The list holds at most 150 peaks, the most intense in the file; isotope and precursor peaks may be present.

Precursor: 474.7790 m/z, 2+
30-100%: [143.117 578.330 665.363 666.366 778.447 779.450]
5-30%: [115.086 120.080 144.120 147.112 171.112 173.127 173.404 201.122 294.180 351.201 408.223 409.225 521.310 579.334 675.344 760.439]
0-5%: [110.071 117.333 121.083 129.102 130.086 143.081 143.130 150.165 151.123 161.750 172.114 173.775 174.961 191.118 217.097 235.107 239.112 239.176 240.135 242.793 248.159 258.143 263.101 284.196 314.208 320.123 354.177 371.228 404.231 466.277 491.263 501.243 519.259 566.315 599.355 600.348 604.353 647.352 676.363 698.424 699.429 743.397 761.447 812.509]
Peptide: GILSGLGGFK
How sure: 99%
Close rivals: none
Mods: none
Elemental formula: C44H73N11O12
Calculated monoisotopic mass: 947.5440 Da
Precursor mass error: -0.6 ppm
Backbone bonds with an ion: 8 of 9
Protein match: NADH-quinone oxidoreductase subunit I (nqo9, A0A0D8FXH4)
Organism: Ferrimicrobium acidiphilum
Order not shown by the fragments: G1-I2
Fragment assignments: 120.080 (Imm-F), 121.083 (Imm-F M+1), 129.102 (y1-H2O), 130.086 (y1-NH3), 143.117 (a2), 144.120 (a2 M+1), 147.112 (y1), 171.112 (b2), 172.114 (b2 M+1), 173.127 (int(LS-CO)), 201.122 (int(LS)), 240.135 (int(LSG-H2O)), 258.143 (int(LSG)), 284.196 (b3), 294.180 (y2), 314.208 (int(ILS)), 351.201 (y3), 371.228 (b4), 408.223 (y4), 409.225 (y4 M+1), 521.310 (y5), 578.330 (y6), 579.334 (y6 M+1), 647.352 (y7-H2O), 665.363 (y7), 666.366 (y7 M+1), 760.439 (y8-H2O), 761.447 (y8-H2O M+1), 778.447 (y8), 779.450 (y8 M+1)

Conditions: The sample originates from Ferrimicrobium acidiphilum DSM 19497. Cells lysed in 1% SDS with sonication, reduced with TCEP, alkylated with iodoacetamide, chloroform-methanol precipitated, trypsin digested, SepPak cleaned, basic reverse phase fractionated into 12 fractions; nano C18 LC on Orbitrap Fusion, DDA HCD. Sample details: strain: DSM 19497; material: cells. The enzyme used for digestion was trypsin. The instrument was Orbitrap Fusion, and the fragmentation method was HCD.